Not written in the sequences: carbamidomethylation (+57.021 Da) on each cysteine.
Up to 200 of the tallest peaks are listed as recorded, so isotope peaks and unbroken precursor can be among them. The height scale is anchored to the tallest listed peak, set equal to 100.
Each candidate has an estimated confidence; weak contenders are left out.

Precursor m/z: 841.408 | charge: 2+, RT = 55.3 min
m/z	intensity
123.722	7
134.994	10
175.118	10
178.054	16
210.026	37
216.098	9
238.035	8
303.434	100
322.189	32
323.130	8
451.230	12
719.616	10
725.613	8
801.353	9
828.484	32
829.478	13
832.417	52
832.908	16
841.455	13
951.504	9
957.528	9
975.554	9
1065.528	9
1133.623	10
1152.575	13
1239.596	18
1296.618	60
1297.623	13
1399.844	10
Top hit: QSGLGSSNSSNLVEFR 0.99
Modifications: none | Source protein: Proteasomal ubiquitin receptor ADRM1 homolog (Dvir\GJ21528, A0A0Q9W2Z7) | Residues: 5-20 | Protein's organism: Drosophila virilis
Assignments: y1 at 175.118 | y2 at 322.189 | y3 at 451.230 | y8 at 951.504 | y9 at 1065.528 | y10 at 1152.575 | y11 at 1239.596 | y12 at 1296.618 | b2 at 216.098 | b9-NH3 at 801.353 | precursor-H2O(2+) at 832.417 | precursor-NH3(2+) at 832.908 | y12+i at 1297.623

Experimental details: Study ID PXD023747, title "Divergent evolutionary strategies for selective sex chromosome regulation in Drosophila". Organism(s): Drosophila virilis. Sample conditions: treatment: FLAG pull-down of MSL2vir-FLAG; extract: anti-FLAG affinity purification, on-bead tryptic digest. enzyme=trypsin. Setup: Q Exactive HF, HCD.